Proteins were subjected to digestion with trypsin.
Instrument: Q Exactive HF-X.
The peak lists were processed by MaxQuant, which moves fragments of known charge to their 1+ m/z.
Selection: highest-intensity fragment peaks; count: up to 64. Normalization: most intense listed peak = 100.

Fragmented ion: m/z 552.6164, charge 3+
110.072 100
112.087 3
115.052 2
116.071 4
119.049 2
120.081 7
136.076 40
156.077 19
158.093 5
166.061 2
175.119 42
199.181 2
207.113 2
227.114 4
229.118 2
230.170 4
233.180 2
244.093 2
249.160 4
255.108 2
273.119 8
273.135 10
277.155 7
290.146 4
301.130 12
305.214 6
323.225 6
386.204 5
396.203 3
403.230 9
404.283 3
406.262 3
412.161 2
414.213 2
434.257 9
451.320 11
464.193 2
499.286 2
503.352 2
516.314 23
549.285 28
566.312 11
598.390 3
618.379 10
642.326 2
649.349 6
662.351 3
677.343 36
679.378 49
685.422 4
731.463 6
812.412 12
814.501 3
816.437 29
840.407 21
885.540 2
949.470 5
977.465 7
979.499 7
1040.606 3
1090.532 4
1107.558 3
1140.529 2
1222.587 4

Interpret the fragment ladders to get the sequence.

The uncharged mass of the precursor at m/z 552.6164 (3+) is 1654.827 Da.

y ions in order from the C-terminus, measured from water plus a proton (19.018):
y1 175.119: +156.101 = R
y2 290.146: +115.027 = D
y3 403.230: +113.084 = L/I
y4 516.314: +113.084 = L/I
y5 679.378: +163.064 = Y
y6 816.437: +137.059 = H
y7 979.499: +163.062 = Y
y8 1107.558: +128.059 = Q
y9 1222.587: +115.029 = D
From the last y ion up to MH+: 433.25 = E with the terminal +304.21

b ladder, read from the N-terminal end, beginning with a proton (1.007):
b1 434.257: +433.250 = E with the terminal +304.21
b2 549.285: +115.028 = D
b3 677.343: +128.058 = Q
b4 840.407: +163.064 = Y
b5 977.465: +137.058 = H
b6 1140.529: +163.064 = Y

Matched to (+304.21)-EDQYHYLLDR, 1654.828 Da calc. The masses do not tell L from I, so that choice is not read from the ladders.

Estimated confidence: 99%
Matched peaks:
- 175.119: y(1)
- 290.146: y(2)
- 403.230: y(3)
- 516.314: y(4)
- 679.378: y(5)
- 816.437: y(6)
- 979.499: y(7)
- 1107.558: y(8)
- 1222.587: y(9)
- 434.257: b(1)
- 549.285: b(2)
- 677.343: b(3)
- 840.407: b(4)
- 977.465: b(5)
- 1140.529: b(6)
- 158.093: y(1)-NH3
- 273.119: y(2)-NH3
- 386.204: y(3)-NH3
- 499.286: y(4)-NH3
- 662.351: y(5)-NH3
- 1090.532: y(8)-NH3
- 406.262: a(1)
- 649.349: a(3)
- 812.412: a(4)
- 949.470: a(5)
- 229.118: internal LD
- 244.093: internal DQ
- 249.160: internal YL-CO
- 273.135: internal YH-CO
- 277.155: internal YL
- 301.130: internal YH
- 414.213: internal HYL
- 464.193: internal YHY
- 110.072: imm. H
- 112.087: imm. R-NH3
- 136.076: imm. Y
- 305.214: tag ion